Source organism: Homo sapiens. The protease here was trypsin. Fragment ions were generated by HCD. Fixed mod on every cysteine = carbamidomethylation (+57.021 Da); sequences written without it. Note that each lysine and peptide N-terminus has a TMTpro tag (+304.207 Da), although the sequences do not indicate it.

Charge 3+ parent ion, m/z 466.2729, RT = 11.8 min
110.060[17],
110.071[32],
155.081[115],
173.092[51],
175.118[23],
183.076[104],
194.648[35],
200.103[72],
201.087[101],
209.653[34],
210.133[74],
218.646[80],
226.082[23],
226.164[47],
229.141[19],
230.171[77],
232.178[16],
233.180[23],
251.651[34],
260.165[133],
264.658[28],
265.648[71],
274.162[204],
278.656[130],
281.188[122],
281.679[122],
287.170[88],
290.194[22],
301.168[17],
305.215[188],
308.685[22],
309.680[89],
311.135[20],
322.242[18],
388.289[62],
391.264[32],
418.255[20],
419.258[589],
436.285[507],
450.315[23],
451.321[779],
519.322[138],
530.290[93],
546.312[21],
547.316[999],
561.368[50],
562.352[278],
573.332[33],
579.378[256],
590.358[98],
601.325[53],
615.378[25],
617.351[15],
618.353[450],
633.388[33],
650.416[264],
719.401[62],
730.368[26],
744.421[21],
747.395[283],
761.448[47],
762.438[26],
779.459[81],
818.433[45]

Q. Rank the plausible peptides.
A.
1. NQAEAQK | almost certain, 99%

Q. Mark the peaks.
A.
- b2+, 547.316
- y1+, 451.321
- b1+, 419.258
- b3+, 618.353
- b4+, 747.395
- y2-NH3+, 562.352
- y3+, 650.416
- y2+, 579.378
- intact tag, 305.215
- a2+, 519.322
- y2-NH3++, 281.679
- int. AE-H2O, 183.076
- int. AE, 201.087
- a3+, 590.358
- b2-NH3+, 530.290
- y4+, 779.459
- int. QA, 200.103
- a4+, 719.401
- b3-NH3+, 601.325
- int. AE-CO, 173.092
- y2-H2O+, 561.368
- y4-H2O+, 761.448
- y1++, 226.164
- b5+, 818.433
- y3-NH3+, 633.388
- a1+, 391.264
- y4-NH3+, 762.438
- b4-NH3+, 730.368
- y2++, 290.194

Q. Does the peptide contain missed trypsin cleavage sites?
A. No missed sites.